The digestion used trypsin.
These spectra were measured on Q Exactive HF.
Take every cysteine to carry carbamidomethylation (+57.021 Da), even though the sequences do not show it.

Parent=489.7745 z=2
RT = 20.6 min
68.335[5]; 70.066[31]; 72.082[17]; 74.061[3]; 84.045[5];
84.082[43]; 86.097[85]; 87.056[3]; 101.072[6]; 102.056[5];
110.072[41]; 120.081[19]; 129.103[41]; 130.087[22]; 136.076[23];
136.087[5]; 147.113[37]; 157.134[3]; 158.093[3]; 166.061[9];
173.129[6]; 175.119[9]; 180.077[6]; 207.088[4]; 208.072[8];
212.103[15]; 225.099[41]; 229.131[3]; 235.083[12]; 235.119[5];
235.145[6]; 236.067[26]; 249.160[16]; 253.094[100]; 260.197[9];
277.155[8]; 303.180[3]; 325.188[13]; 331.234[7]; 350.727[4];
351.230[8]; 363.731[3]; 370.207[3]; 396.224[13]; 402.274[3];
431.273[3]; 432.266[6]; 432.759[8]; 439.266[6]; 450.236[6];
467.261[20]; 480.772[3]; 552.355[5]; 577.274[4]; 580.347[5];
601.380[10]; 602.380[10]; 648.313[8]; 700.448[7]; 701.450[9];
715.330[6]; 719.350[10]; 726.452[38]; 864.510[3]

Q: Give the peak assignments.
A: imm. P 70.07, imm. K-NH3 84.08, imm. L/I 86.10, imm. N 87.06, imm. H 110.07, y1-H2O 129.10, y1-NH3 130.09, y1 147.11, internal-PN 212.10, a2 225.10, b2-H2O 235.08, internal-HP 235.12, b2 253.09, y2 260.20, internal-PNL 325.19, y3 331.23, y7 2+ 363.73, internal-NLAA 370.21, internal-PNLA 396.22, y4 402.27, internal-PNLAA 467.26, p-H2O 2+ 480.77, b5 577.27, internal-PNLAAL 580.35, b6 648.31, b7 719.35, y7 726.45

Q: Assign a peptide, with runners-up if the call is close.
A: DHPNLAALK
Estimated probability: 99%
Probable second peptide in the scan: IYVGIKAGR (2+), giving y1 175.12, b2 277.16, y3 303.18, y4 431.27, y6 601.38, y7 700.45